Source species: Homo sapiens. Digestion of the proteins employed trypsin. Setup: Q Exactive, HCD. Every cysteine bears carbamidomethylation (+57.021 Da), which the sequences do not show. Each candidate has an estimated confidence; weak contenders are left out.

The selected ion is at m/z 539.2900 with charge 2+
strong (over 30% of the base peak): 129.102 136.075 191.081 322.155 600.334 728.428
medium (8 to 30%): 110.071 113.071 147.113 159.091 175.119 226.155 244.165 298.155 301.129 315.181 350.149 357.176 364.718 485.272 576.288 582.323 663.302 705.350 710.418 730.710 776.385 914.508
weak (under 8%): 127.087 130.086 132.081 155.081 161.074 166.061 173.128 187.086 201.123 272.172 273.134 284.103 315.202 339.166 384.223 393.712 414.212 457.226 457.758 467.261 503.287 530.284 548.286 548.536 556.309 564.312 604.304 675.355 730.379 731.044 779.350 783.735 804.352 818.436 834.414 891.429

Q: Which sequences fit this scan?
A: YWKPTGTPK
Confidence: 99%

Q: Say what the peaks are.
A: y1-18 129.102 | y1-17 130.086 | imm(Y) 136.075 | y1 147.113 | imm(W) 159.091 | y2-18 226.155 | y2 244.165 | int. WK 315.181 | a2 322.155 | b2 350.149 | int. PTGT 357.176 | y7^2+ 364.718 | y4-18 384.223 | y8^2+ 457.758 | y5-18 485.272 | parent-18^2+ 530.284 | y6-18 582.323 | y6 600.334 | y7-18 710.418 | y7 728.428 | b7 834.414 | y8 914.508

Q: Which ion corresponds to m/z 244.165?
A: It is y2 at m/z 244.165: the last 2 residues (PK), charge 1+.